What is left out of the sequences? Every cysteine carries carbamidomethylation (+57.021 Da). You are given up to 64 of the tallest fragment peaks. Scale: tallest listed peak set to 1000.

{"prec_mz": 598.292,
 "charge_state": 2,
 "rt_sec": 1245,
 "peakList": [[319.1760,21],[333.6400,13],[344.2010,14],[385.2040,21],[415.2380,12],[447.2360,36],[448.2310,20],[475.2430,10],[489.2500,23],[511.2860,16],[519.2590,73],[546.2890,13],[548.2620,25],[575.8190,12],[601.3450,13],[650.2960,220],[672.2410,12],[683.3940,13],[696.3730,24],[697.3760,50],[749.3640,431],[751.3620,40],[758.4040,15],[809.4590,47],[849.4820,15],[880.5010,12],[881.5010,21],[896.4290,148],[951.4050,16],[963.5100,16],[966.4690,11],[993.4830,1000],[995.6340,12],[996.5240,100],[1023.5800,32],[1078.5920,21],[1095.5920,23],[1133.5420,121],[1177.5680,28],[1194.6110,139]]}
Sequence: TTPFVMAEGSR
Match probability: 99%
Mods: none
Monoisotopic mass: 1194.5703 Da
Matched intensity: 67%
Backbone bonds with an ion: 6 of 10
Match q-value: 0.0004
Measured neutral mass: 1194.569 Da
Stretches of unproven order: A7-E8, G9-R11
Annotation:
319.1760 y3
519.2590 y5
650.2960 y6
749.3640 y7
896.4290 y8
993.4830 y9
546.2890 b5
344.2010 internal PFV
475.2430 internal PFVM

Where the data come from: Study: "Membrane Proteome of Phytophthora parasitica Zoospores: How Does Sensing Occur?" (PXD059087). Biological source: Phytophthora nicotianae. Conditions of this sample: material: zoospore flagella membrane fraction; time: zoospore stage; medium: V8 liquid medium, then 2% water agar for 7 days, zoospores released in water; extract: membrane-enriched (Mem-PER), SDS-PAGE gel band in-gel tryptic digest. Digestion was done with trypsin. MS/MS acquired on timsTOF Pro.